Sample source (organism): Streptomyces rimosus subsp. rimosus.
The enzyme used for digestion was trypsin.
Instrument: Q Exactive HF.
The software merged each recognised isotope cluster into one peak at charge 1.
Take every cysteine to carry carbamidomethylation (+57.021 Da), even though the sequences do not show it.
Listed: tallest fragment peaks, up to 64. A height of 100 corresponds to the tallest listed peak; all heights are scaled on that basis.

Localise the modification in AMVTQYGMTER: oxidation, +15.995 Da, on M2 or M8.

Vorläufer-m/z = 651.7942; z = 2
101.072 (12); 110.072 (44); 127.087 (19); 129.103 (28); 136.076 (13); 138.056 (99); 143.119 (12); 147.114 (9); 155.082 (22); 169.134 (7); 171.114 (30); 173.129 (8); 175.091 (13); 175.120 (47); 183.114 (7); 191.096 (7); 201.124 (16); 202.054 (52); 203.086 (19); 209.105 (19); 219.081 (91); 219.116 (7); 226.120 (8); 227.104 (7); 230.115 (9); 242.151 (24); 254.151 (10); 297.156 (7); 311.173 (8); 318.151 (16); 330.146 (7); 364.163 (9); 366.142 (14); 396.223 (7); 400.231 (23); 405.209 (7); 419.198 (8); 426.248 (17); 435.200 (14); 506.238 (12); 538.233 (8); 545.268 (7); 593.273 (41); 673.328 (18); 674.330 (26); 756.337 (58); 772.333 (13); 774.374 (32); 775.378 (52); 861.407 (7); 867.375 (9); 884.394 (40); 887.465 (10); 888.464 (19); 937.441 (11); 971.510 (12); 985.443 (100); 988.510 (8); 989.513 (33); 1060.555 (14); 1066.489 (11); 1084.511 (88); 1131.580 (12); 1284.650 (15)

Putting the modification on M2 matches b2 at 219.081, y8 at 985.443 and y9 at 1084.511; putting it on M8 does not. The modification is placed on M2, which gives AM[+15.9949]VTQYGMTER.

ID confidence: 99%
Fragment annotation: immonium Q 101.072, immonium Y 136.076, b2-CH4SO 155.082, y1 175.120, b2 219.081, b3-CH4SO 254.151, b3 318.151, y3 405.209, b4 419.198, y5 593.273, y6 756.337, y7-NH3 867.375, y7 884.394, y8 985.443, y9 1084.511